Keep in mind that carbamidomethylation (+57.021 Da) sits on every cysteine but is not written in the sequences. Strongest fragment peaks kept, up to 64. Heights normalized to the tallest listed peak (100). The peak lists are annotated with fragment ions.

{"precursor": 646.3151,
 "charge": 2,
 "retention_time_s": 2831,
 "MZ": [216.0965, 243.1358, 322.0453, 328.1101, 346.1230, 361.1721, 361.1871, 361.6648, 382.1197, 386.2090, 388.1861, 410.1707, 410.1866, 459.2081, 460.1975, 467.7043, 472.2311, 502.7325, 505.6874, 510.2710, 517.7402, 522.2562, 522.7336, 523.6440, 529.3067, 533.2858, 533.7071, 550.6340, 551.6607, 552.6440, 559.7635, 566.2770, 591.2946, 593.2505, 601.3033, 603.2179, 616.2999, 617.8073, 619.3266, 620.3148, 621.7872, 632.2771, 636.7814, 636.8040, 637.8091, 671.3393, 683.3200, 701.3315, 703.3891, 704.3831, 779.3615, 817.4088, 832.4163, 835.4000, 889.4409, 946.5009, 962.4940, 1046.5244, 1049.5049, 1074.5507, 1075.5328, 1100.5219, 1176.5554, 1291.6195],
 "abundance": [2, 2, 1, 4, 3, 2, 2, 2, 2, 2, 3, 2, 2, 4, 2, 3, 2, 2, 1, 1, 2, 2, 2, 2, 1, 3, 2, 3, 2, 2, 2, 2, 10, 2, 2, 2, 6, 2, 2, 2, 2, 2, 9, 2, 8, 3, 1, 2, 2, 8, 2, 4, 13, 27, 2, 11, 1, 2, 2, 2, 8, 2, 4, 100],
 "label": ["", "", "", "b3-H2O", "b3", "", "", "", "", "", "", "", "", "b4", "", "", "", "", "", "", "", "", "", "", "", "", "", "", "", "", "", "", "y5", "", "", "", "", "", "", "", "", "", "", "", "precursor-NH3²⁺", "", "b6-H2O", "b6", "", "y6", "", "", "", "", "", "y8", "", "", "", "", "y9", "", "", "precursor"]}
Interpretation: DTELELESEVK
Chance of being right: 0.99
Mods: none; Elemental formula: C54H90N12O24; Mass error: -2.7 ppm; Explained intensity: 51%; From protein: Nibrin (NBN, F6PSE2); Taxon: Bos taurus; Observed mass: 1290.616 Da

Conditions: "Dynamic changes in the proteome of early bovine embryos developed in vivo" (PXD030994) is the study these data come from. The sample was sourced from Bos taurus. Sample conditions: strain: Holstein (donor dams); material: pooled embryos; setting: developed in vivo; time: blastocyst. Enzymatic digestion was performed using trypsin. Measured on timsTOF Pro.